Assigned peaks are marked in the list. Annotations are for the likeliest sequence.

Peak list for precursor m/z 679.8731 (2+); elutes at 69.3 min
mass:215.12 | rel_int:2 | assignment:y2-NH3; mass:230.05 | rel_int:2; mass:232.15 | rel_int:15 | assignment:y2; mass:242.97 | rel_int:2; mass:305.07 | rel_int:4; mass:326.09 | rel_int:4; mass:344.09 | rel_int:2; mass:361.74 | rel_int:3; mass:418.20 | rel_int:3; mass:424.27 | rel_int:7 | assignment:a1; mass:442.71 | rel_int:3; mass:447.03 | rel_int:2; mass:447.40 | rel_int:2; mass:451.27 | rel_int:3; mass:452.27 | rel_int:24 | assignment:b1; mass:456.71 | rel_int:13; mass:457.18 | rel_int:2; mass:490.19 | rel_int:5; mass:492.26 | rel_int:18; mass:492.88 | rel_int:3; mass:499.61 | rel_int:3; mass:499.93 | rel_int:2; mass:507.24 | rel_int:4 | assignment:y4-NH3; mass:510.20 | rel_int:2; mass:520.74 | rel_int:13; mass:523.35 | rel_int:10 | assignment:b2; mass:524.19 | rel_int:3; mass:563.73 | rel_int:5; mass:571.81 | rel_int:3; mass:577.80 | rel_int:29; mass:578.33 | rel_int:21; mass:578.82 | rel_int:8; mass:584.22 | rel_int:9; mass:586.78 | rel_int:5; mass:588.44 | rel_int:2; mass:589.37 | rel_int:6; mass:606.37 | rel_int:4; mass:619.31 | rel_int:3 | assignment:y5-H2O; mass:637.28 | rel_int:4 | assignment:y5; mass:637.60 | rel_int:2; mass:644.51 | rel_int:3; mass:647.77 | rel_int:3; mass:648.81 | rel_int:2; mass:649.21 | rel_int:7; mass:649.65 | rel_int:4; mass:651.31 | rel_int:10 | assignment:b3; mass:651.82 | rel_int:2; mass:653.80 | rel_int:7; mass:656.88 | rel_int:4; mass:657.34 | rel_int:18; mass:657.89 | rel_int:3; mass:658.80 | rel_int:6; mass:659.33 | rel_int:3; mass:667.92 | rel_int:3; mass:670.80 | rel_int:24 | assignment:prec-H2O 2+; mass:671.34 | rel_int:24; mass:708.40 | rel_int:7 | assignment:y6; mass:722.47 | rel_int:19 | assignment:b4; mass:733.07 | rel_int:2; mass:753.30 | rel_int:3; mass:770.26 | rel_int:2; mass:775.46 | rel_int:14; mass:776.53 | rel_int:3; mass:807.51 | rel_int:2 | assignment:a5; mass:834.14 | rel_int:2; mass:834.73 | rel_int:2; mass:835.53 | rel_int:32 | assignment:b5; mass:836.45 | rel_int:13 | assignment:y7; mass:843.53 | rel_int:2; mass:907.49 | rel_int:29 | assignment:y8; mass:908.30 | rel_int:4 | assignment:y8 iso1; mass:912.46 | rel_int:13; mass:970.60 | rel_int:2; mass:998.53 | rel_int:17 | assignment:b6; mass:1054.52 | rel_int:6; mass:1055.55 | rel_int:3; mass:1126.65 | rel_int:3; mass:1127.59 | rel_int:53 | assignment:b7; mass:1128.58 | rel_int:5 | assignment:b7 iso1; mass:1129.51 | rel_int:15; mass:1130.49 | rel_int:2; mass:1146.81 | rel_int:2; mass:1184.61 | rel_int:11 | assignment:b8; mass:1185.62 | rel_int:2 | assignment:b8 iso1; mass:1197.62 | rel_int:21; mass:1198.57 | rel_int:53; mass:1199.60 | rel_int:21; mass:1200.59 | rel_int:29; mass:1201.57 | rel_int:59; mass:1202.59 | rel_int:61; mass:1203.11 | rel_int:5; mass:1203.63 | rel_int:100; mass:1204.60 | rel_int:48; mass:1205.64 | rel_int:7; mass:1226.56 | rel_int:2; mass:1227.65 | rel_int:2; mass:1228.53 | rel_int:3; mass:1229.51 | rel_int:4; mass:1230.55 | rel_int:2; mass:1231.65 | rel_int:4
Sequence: [+304.2071]-FAQALYEGR - 99%
PTMs: a TMTpro tag on the N-terminus
Molecular formula: C56[13C]7H96N14[15N]2O17
Calculated mass: 1357.7315 Da
Intensity explained: 28%
Backbone bonds with an ion: 8 of 8
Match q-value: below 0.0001
Protein: Putative short chain oxidoreductase (KY5_1079c, A0A291Q3M2)
Neutral mass: 1357.732 Da

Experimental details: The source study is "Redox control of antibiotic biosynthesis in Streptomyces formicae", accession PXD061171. The sample was obtained from Streptomyces formicae. Sample details: material: whole-cell biomass; medium: SFM agar; time: 5 days growth. Proteolytic enzyme: trypsin. Peptides were fragmented with CID and the spectra were recorded on Orbitrap Eclipse. Fragment tolerance: 0.5 m/z.